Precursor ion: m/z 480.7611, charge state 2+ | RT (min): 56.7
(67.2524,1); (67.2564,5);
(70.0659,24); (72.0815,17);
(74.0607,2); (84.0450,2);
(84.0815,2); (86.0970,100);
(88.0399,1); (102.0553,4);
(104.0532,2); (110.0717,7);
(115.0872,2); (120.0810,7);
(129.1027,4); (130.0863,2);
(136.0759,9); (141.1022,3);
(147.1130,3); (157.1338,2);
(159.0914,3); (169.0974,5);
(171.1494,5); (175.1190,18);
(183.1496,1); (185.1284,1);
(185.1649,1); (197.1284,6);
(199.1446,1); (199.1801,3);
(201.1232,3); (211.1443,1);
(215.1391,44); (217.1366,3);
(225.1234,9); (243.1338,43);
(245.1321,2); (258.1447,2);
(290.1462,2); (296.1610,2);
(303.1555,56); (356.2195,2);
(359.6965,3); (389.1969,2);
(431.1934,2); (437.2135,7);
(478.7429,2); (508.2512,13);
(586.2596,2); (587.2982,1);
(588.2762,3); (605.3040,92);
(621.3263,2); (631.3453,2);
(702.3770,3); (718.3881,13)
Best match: ELLPAFDR
Confidence in the match: 0.99
Chemical formula: C44H69N11O13 | Matched intensity: 82% | Backbone bonds with an ion: 6 of 7 | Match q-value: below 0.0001 | From protein: Peptide chain release factor 3 (prfC, A1B0I9) | Residues: 237-244 | Organism: Paracoccus denitrificans | Observed mass: 959.508 Da | Order not fixed by the main ion series: E1-L2
Interpreted peaks:
(67.2524,1) = unknown; (67.2564,5) = unknown;
(70.0659,24) = Imm-P; (72.0815,17) = unknown;
(74.0607,2) = unknown; (84.0450,2) = Imm-E-H2O;
(84.0815,2) = unknown; (86.0970,100) = Imm-L/I;
(88.0399,1) = Imm-D; (102.0553,4) = a1;
(104.0532,2) = unknown; (110.0717,7) = unknown;
(115.0872,2) = unknown; (120.0810,7) = Imm-F;
(129.1027,4) = unknown; (130.0863,2) = unknown;
(136.0759,9) = unknown; (141.1022,3) = PA-CO internal;
(147.1130,3) = unknown; (157.1338,2) = unknown;
(159.0914,3) = unknown; (169.0974,5) = PA internal;
(171.1494,5) = unknown; (175.1190,18) = y1;
(183.1496,1) = LP-CO internal; (185.1284,1) = unknown;
(185.1649,1) = unknown; (197.1284,6) = unknown;
(199.1446,1) = unknown; (199.1801,3) = unknown;
(201.1232,3) = unknown; (211.1443,1) = LP internal;
(215.1391,44) = a2; (217.1366,3) = unknown;
(225.1234,9) = b2-H2O; (243.1338,43) = b2;
(245.1321,2) = unknown; (258.1447,2) = unknown;
(290.1462,2) = y2; (296.1610,2) = unknown;
(303.1555,56) = y5^2; (356.2195,2) = b3;
(359.6965,3) = y6^2; (389.1969,2) = unknown;
(431.1934,2) = PAFD internal; (437.2135,7) = y3;
(478.7429,2) = unknown; (508.2512,13) = y4;
(586.2596,2) = unknown; (587.2982,1) = y5-H2O;
(588.2762,3) = y5-NH3; (605.3040,92) = y5;
(621.3263,2) = unknown; (631.3453,2) = unknown;
(702.3770,3) = unknown; (718.3881,13) = y6

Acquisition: The sample was sourced from Paracoccus denitrificans SD1. Experimental condition: material: cells. Proteins were cut into peptides with trypsin. The instrument was Orbitrap Exploris 480, and the fragmentation method was HCD.